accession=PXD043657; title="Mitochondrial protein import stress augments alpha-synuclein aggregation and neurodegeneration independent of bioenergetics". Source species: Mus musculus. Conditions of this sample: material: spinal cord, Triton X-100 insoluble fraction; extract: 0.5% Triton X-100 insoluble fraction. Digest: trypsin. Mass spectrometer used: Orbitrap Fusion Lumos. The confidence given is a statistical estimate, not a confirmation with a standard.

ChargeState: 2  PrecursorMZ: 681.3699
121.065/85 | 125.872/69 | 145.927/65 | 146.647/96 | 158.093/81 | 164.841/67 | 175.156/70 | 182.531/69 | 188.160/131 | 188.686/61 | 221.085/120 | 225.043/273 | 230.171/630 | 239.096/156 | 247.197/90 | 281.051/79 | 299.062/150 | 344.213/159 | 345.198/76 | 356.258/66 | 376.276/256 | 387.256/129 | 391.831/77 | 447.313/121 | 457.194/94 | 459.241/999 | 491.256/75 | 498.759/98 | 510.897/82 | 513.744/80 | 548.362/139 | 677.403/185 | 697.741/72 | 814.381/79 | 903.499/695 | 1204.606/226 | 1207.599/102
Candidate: [TMT6plex]-NDPEETAK[TMT6plex]
Confidence: 0.99
PTMs: a TMT 6/10/11-plex tag on the N-terminus and a TMT 6/10/11-plex tag on K8; Elemental formula: C52[13C]8H98N12[15N]2O21; Theoretical neutral mass: 1360.7240 Da; Error: +0.9 ppm; Share of listed intensity explained: 55%; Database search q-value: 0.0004; Organism: Mus musculus; Neutral mass: 1360.725 Da
Ion assignments: 230.171 cleaved tag, 344.213 b1, 376.276 y1, 447.313 y2, 457.194 int(PEET), 459.241 b2, 548.362 y3, 677.403 y4, 814.381 b5, 903.499 y6